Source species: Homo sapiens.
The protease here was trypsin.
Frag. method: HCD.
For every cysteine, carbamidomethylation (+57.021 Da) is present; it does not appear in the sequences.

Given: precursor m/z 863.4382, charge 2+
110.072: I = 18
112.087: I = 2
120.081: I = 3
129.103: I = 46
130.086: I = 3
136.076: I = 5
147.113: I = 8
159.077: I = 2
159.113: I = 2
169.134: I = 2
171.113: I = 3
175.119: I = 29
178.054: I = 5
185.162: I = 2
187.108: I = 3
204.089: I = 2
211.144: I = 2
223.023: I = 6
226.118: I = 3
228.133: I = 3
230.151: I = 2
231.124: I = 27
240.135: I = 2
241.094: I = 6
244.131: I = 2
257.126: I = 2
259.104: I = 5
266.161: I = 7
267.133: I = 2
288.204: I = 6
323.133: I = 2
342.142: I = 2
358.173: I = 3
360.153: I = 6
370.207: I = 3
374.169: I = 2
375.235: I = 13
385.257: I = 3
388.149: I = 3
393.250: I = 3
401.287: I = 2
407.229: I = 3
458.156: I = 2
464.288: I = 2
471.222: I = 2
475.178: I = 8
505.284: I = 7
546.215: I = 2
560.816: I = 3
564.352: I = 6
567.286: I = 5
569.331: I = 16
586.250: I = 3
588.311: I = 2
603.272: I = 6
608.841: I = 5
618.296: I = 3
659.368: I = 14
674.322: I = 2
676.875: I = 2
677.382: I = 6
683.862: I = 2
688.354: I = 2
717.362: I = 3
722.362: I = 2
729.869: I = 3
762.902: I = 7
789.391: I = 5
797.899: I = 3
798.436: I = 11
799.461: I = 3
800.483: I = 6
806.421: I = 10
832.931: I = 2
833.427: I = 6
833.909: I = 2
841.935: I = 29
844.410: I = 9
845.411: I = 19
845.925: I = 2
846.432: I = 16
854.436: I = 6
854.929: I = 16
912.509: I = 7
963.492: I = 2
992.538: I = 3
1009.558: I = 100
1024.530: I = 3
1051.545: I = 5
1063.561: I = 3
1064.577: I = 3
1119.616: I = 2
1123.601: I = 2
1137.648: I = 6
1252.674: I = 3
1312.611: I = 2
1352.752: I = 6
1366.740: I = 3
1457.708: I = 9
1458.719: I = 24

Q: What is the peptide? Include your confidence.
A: [Carbamyl]-ASGTNDKPGGPHYILR, 0.99

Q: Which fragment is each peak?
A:
y9	1009.558
y1	175.119
Imm-H	110.072
p-NH3^2	854.929
y10^2	569.331
y15^2	806.421
y14^2	762.902
y8	912.509
y9^2	505.284
b3-H2O	241.094
p-H2O^2	854.436
y10	1137.648
b4	360.153
y2	288.204
y4	564.352
Imm-Y	136.076
b3	259.104
y15-NH3^2	797.899
y12	1366.740
internal-GTND	388.149
y10-NH3^2	560.816
y11	1252.674
internal-NDK	358.173
y9-NH3	992.538
y3	401.287
y12^2	683.862
b4-H2O	342.142
Imm-R-NH3	112.087